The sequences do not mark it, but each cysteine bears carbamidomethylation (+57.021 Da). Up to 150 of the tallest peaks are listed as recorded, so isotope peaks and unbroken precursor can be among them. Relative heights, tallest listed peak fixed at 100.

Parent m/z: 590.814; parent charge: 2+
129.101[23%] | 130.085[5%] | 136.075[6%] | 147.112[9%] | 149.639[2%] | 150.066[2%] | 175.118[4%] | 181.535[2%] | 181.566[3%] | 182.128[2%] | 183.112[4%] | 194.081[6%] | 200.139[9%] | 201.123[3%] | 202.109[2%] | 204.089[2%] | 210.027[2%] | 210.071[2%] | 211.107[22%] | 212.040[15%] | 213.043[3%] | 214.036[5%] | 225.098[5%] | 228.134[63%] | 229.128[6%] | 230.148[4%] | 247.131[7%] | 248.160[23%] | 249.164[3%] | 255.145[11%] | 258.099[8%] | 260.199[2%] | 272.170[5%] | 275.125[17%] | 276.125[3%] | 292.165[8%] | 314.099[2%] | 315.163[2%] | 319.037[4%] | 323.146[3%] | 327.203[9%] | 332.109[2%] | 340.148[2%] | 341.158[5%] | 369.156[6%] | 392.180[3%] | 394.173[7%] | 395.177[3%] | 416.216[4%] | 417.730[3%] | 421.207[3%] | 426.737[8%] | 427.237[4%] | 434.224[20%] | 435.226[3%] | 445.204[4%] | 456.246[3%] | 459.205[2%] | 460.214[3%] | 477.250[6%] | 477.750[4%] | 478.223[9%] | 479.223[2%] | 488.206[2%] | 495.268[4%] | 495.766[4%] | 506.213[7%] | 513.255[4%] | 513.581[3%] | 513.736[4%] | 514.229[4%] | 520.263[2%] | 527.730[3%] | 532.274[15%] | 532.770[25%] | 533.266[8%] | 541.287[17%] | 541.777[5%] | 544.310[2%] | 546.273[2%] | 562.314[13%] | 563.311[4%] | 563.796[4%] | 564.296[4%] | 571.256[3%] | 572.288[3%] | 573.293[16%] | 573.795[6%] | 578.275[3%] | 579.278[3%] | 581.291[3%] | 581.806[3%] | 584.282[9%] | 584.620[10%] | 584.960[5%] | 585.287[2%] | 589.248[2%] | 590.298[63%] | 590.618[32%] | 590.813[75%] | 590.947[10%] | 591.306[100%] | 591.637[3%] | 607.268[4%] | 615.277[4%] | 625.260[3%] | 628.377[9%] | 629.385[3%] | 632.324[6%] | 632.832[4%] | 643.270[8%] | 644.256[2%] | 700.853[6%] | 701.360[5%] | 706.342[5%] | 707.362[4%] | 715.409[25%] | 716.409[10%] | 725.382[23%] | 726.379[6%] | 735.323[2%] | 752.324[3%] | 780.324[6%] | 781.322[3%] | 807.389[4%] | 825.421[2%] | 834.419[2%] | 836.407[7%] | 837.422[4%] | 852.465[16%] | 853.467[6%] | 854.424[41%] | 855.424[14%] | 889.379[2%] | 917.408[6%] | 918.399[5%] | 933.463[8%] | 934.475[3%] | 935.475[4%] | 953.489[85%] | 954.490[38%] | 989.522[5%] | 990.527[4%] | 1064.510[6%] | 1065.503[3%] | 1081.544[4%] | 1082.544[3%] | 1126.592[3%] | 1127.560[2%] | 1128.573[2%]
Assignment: VQVEYKGETK (0.99)
Mods: none | Chemical formula: C52H85N13O18 | Calculated monoisotopic mass: 1179.6136 Da | Neutral mass: 1179.613 Da | Stretches of unproven order: G7-E8
Interpreted peaks: 129.10 -> y1-H2O, 130.09 -> y1-NH3, 136.08 -> Imm-Y, 147.11 -> y1, 200.14 -> a2, 211.11 -> b2-NH3, 228.13 -> b2, 230.15 -> y2-H2O, 248.16 -> y2, 249.16 -> y2 13C, 292.17 -> int. YK, 315.16 -> int. KGE, 327.20 -> b3, 392.18 -> int. VEY, 416.22 -> y4-H2O, 421.21 -> int. EYK, 434.22 -> y4, 435.23 -> y4 13C, 456.25 -> b4, 477.25 -> y8^2, 477.75 -> y8^2 13C, 532.27 -> y9-H2O^2, 532.77 -> y9-NH3^2, 544.31 -> y5-H2O, 562.31 -> y5, 581.81 -> precursor-H2O^2, 590.81 -> precursor^2, 707.36 -> y6-H2O, 725.38 -> y6, 726.38 -> y6 13C, 836.41 -> y7-H2O, 854.42 -> y7, 855.42 -> y7 13C, 933.46 -> b8, 935.48 -> y8-H2O, 953.49 -> y8, 954.49 -> y8 13C, 1081.54 -> y9, 1082.54 -> y9 13C

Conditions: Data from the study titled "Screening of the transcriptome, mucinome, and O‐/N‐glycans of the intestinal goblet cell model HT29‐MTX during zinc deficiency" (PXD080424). Sample origin: Homo sapiens. Digestion: trypsin. Instrument used: Orbitrap Eclipse. Fragmentation used: HCD.